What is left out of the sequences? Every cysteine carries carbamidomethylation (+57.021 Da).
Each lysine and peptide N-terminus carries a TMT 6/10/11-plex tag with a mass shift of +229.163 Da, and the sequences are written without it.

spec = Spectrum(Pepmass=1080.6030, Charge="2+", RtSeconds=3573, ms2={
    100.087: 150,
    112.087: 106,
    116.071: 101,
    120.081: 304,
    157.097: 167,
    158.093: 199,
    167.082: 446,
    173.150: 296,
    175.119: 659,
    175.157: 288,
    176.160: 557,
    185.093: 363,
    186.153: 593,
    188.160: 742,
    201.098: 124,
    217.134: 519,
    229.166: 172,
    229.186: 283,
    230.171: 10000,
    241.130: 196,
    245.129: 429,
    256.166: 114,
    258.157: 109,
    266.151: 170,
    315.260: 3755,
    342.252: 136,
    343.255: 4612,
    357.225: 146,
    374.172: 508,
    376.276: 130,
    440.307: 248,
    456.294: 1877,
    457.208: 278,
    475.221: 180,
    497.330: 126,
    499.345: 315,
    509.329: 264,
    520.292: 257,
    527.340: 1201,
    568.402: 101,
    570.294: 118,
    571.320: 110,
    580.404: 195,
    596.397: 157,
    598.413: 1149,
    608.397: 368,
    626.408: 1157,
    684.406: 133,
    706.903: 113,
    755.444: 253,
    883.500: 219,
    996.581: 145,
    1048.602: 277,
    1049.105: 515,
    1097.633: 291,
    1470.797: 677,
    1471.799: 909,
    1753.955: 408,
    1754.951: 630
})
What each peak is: y1 +R = 175.119, y4 +VVM(+15.99) = 520.292, b1 +L = 343.255, b2 +P = 440.307, b3 +S = 527.340, b4 +V = 626.408, y1-NH3 = 158.093, y2-CH4SO = 258.157, y3-CH4SO = 357.225, y4-CH4SO = 456.294, y5-CH4SO = 571.320, y6-CH4SO = 684.406, y7-CH4SO = 755.444, y8-CH4SO = 883.500, y9-CH4SO = 996.581, y10-CH4SO = 1097.633, y13-CH4SO = 1470.797, y16-CH4SO = 1753.955, b3-H2O = 509.329, b4-H2O = 608.397, a1 = 315.260, a3 = 499.345, a4 = 598.413, p-CH4SO^2 = 1048.602, int. PFE = 374.172, int. PFET = 475.221, imm(R-NH3) = 112.087, imm(F) = 120.081, tag ion = 230.171, p-CH4SO^2+i = 1049.105, y13-CH4SO+i = 1471.799, y16-CH4SO+i = 1754.951
Best match: LPSVPFETIQALDVVM(+15.99)R
Confidence in the match: strong
PTMs: oxidation on M16
Molecular formula: C95[13C]4H163N22[15N]O28S
Calculated mass: 2159.1863 Da
Precursor error: +2.4 ppm
Backbone bonds with an ion: 6 of 16
Protein's organism: Mus musculus
Measured neutral mass: 2159.191 Da

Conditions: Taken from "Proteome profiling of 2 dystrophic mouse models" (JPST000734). The sample was sourced from Mus musculus. Sample details: strain: C57BL/6 background; material: tibialis anterior muscle; health: mixed: healthy and Duchenne muscular dystrophy models; time: 80 weeks of age; multiplexed genotypes: wild type, mdx, mdx52 (3 mice each); fraction: IEF fraction 41. Peptides were generated by digestion with trypsin. Acquisition details: instrument Q Exactive, fragmentation HCD.